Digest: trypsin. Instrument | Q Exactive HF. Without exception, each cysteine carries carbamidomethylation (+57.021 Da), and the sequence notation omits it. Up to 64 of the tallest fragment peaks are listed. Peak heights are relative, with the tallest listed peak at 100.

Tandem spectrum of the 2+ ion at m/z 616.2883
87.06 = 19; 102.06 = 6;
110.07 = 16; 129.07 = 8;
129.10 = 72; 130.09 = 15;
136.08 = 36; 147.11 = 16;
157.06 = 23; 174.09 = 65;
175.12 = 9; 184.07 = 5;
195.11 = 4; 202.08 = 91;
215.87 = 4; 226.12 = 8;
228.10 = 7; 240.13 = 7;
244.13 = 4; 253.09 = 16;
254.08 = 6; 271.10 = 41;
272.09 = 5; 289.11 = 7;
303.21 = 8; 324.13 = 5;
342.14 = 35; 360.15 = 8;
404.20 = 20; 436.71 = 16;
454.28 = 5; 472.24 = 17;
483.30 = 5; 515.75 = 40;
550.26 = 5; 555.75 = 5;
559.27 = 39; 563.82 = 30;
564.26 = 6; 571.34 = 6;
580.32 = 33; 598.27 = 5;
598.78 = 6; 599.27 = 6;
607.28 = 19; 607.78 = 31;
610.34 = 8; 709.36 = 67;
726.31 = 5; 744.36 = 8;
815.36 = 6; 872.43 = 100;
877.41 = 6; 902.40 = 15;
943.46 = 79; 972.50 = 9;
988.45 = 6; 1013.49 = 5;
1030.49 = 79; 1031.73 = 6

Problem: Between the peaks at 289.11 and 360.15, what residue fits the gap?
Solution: For a gap of 71.04, the match is alanine (A), with residue mass 71.04.

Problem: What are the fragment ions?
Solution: 87.06 [a1] | 102.06 [imm E] | 129.10 [y1-18] | 130.09 [y1-17] | 136.08 [imm Y] | 147.11 [y1] | 174.09 [a2] | 184.07 [b2-18] | 202.08 [b2] | 271.10 [b3-18] | 272.09 [b3-17] | 289.11 [b3] | 303.21 [y2] | 342.14 [b4-18] | 360.15 [b4] | 436.71 [y6^2] | 472.24 [y7^2] | 515.75 [y8^2] | 550.26 [y9-18^2] | 559.27 [y9^2] | 580.32 [y4] | 607.28 [parent-18^2] | 607.78 [parent-17^2] | 709.36 [y5] | 872.43 [y6] | 943.46 [y7] | 1030.49 [y8]

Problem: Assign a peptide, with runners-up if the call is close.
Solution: NSSAYENYRK
Reliability: 99%